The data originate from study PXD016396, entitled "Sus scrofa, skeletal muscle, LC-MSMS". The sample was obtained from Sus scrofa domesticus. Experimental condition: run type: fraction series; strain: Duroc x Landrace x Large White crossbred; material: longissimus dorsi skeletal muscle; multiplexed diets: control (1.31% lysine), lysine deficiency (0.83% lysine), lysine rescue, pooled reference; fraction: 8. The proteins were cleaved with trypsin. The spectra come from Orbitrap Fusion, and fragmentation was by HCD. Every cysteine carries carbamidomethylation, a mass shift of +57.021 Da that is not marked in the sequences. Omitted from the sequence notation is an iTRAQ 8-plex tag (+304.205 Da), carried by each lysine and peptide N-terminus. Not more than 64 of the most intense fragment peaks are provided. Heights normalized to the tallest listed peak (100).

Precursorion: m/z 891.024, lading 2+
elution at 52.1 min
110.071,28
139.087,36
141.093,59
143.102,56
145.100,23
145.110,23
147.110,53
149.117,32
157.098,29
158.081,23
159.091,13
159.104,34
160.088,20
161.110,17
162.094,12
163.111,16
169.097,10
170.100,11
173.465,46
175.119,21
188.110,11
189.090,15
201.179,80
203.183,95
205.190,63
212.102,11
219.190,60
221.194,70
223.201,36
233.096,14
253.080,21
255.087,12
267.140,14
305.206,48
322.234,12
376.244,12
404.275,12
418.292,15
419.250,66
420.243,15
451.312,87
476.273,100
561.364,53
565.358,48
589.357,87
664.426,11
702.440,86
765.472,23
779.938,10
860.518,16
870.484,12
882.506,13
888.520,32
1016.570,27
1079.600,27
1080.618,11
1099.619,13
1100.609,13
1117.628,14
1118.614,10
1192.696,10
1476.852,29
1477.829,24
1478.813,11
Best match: NGILWQTVNK [99%]
PTMs: only the fixed ones | Molecular formula: C67[13C]14H133N21[15N]2O21 | Cleavages seen: 9 of 9 | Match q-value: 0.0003 | Neutral mass: 1780.033 Da | Order taken from the database: none
Assigned peaks: W immonium (159.091), b1 (419.250), y1 (451.312), b2 (476.273), a3 (561.364), y2 (565.358), b3 (589.357), y3 (664.426), b4 (702.440), y4 (765.472), a5 (860.518), precursor-17^2 (882.506), b5 (888.520), b6 (1016.570), y6 (1079.600), b7-18 (1099.619), b7-17 (1100.609), b7 (1117.628), y7 (1192.696)